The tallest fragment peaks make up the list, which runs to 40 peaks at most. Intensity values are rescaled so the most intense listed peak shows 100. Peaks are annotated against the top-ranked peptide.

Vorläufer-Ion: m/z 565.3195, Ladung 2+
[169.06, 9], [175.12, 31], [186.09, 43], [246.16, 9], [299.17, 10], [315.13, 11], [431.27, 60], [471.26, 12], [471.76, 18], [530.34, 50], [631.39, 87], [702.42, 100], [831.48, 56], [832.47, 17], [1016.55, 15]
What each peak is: y1 (175.12), int GQ (186.09), y2 (246.16), b3 (299.17), int GQE (315.13), y4 (431.27), y9-H2O^2 (471.26), y9-NH3^2 (471.76), y5 (530.34), y6 (631.39), y7 (702.42), y8 (831.48), y10 (1016.55)
Match: LGQEATVGKAR (0.99)
Modified residues: none | Calculated monoisotopic mass: 1128.6251 Da | Precursor mass error: -0.6 ppm | Bond coverage: 8 of 10

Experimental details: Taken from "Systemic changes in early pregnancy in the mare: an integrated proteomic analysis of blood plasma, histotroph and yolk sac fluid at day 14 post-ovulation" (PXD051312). This sample is of Equus caballus origin. Digestion enzyme: trypsin. How were the ions fragmented? By HCD.